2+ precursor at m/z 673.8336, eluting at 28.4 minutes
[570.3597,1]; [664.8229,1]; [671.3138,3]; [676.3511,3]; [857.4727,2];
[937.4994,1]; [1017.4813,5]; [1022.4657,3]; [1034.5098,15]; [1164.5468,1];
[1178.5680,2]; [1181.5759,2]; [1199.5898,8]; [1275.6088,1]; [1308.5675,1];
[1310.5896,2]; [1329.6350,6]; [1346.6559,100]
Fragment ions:
671.3138,y5
1022.4657,y8 +HVD
1178.5680,y9 +R
1275.6088,y10 +P
676.3511,b6
1034.5098,b9 +RSD
1181.5759,b10 +F
1017.4813,b9-NH3
1164.5468,b10-NH3
664.8229,prec-H2O²⁺
1346.6559,prec
Putative peptide: APRHVDRSDFF
Confidence: 0.99
Elemental formula: C60H87N19O17
Monoisotopic mass: 1345.6527 Da
Mass error: -0.1 ppm
From protein: Poly(A) polymerase alpha (PAPOLA, P51003)
Protein positions: 120-130
Taxon: Homo sapiens
Observed mass: 1345.653 Da

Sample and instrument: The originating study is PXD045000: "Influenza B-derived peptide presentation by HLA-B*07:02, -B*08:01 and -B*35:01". Organism of origin: Homo sapiens. Conditions of this sample: strain: C1R.B*07:02; material: B-lymphoblastoid cells; genotype: transfected with HLA-B*07:02; treatment: uninfected; extract: HLA class I peptides immunopurified with W6/32 antibody; fraction: pool 7. A protease was not used on the sample before the peptides were measured. The data come from Q Exactive.